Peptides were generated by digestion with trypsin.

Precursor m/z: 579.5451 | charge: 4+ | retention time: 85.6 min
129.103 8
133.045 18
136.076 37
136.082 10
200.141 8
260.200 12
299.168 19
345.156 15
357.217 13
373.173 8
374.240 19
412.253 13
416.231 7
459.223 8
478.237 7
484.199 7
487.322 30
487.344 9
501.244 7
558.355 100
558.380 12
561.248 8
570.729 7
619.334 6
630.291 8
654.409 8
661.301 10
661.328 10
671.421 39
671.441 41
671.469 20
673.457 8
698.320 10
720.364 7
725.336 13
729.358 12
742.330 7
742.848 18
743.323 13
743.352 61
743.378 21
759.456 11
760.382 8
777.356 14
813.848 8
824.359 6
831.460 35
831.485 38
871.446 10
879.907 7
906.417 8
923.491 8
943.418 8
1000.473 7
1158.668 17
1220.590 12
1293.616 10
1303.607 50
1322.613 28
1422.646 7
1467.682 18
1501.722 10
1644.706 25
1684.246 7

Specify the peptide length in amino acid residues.
19 residues long.

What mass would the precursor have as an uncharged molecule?
In daltons, 2314.151, from (m/z − 1.00728) × 4.

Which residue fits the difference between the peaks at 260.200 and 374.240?
The peaks are 114.040 apart, matching asparagine (N) with residue mass 114.043.

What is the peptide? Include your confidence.
KDEQELKEGYTYC[Carbamidomethyl]LALNLK - 0.99

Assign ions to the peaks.
y1-18 129.103 | imm. C(cam) 133.045 | imm. Y 136.076 | y2 260.200 | y3-17 357.217 | b3 373.173 | y3 374.240 | LALN internal 412.253 | b4-17 484.199 | y4 487.322 | y5 558.355 | y6-17 654.409 | b11^2 661.328 | y6 671.441 | b6-18 725.336 | b12^2 742.848 | b6 743.352 | b13-18^2 813.848 | y7 831.485 | b7 871.446 | b15-17^2 906.417 | b10 1220.590 | b11-18 1303.607 | b12-17 1467.682 | b13 1644.706

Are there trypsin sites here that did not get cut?
2: after K1 and K7.

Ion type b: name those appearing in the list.
b3, b6, b7, b10, b11, b12 and b13.

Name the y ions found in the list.
y2, y3, y4, y5, y6 and y7.

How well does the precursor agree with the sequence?
Expected m/z 579.5452; deviation -0.1 ppm.